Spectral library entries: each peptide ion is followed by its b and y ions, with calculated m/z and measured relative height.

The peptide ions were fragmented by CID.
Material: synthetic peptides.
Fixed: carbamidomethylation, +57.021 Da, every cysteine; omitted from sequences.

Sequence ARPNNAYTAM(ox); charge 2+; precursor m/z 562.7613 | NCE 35
166.053 31 y1
228.146 26 b2
237.090 33 y2
277.146 1 b5(2+)
325.198 1 b3
338.138 44 y3
394.196 2 b7(2+)
439.241 8 b4
444.720 7 b8(2+)
480.238 21 b9(2+)
501.201 40 y4
527.243 3 y9(2+)
572.238 3 y5
624.321 55 b6
686.281 4 y6
787.385 88 b7
800.324 1 y7
888.432 34 b8
897.377 62 y8
959.469 100 b9

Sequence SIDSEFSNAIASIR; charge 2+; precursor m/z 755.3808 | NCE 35
288.203 10 y2
316.150 6 b3
375.235 54 y3
403.182 4 b4
416.238 1 y8(2+)
446.272 100 y4
532.225 14 b5
554.293 2 y10(2+)
559.356 39 y5
597.809 1 y11(2+)
630.393 20 y6
655.323 19 y12(2+)
679.293 15 b6
744.436 25 y7
766.325 3 b7
831.468 64 y8
880.368 6 b8
951.405 20 b9
978.537 85 y9
1064.490 35 b10
1107.579 13 y10
1135.527 28 b11
1194.611 12 y11
1222.559 9 b12
1309.638 17 y12
1335.643 5 b13

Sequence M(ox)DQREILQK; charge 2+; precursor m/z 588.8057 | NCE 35
263.070 1 b2
275.171 4 y2
315.695 1 y5(2+)
338.640 1 b5(2+)
388.255 8 y3
391.128 1 b3
393.745 1 y6(2+)
395.182 4 b6(2+)
451.724 5 b7(2+)
457.775 100 y7(2+)
501.340 8 y4
515.753 4 b8(2+)
547.229 4 b4
630.382 2 y5
676.272 10 b5
786.483 2 y6
789.356 24 b6
902.440 37 b7
914.542 1 y7
1029.569 1 y8
1030.499 26 b8